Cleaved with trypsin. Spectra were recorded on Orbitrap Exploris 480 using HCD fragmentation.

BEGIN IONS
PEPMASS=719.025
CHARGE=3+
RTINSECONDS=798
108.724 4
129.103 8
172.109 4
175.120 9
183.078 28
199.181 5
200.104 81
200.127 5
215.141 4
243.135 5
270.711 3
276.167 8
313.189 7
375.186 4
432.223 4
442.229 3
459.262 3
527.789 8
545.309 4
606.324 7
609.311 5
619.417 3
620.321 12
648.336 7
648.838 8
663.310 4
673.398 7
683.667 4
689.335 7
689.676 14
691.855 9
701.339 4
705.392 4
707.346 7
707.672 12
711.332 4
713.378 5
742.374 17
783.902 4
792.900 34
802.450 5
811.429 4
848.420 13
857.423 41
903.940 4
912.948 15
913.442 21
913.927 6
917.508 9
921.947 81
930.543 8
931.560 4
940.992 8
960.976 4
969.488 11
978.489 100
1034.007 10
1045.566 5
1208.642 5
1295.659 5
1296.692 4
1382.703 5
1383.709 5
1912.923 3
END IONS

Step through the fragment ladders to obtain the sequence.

Precursor record: m/z 719.025 | charge 3+ | neutral mass 2154.053 Da.

y series from the C-terminal end, starting value H2O + H+ (19.018):
y1 175.120: +156.102 = R
y3 432.223: +257.103 = maybe A + W, or E + Q; order not shown
y4 545.309: +113.086 = L/I
y5 673.398: +128.089 = K
y6 802.450: +129.052 = E
y7 930.543: +128.093 = K
y8 1045.566: +115.023 = D
y9 1208.642: +163.076 = Y
y10 1295.659: +87.017 = S
y11 1382.703: +87.044 = S
The gap from the last y ion to the whole peptide (MH+) is 772.36, which corresponds to a gap (residues unknown)

b series (read from the N-terminus; start 1.007, a proton):
b2 200.104: +199.097 = maybe A + Q; order not shown
b3 313.189: +113.085 = L/I
b4 442.229: +129.040 = E

Joining the ladders at b 442.229 and y 1382.703: 331.14 = a gap (residues unknown)

Partial sequence: {199.097}LE{331.14}SSYDKEKL{257.103}R. Any L could be I.

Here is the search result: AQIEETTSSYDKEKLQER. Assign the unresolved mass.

Gap 199.097 -> AQ (199.096)
Gap 331.14 -> ETT (331.138)
Gap 257.103 -> QE (257.101)
Whole peptide: calculated 2154.044 Da, measured 2154.053.

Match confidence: very strong
Assigned peaks: 175.120: y1, 432.223: y3, 545.309: y4, 673.398: y5, 802.450: y6, 930.543: y7, 1045.566: y8, 1208.642: y9, 1295.659: y10, 648.336: y10^2+, 1382.703: y11, 691.855: y11^2+, 742.374: y12^2+, 792.900: y13^2+, 857.423: y14^2+, 921.947: y15^2+, 978.489: y16^2+, 200.104: b2, 313.189: b3, 442.229: b4, 783.902: y13-H2O^2+, 848.420: y14-H2O^2+, 912.948: y15-H2O^2+, 913.442: y15-NH3^2+, 969.488: y16-H2O^2+, 1034.007: y17-NH3^2+, 183.078: b2-NH3, 172.109: a2, 215.141: internal-IE-CO, 243.135: internal-IE, 648.838: y10^2+ isotope, 1383.709: y11 isotope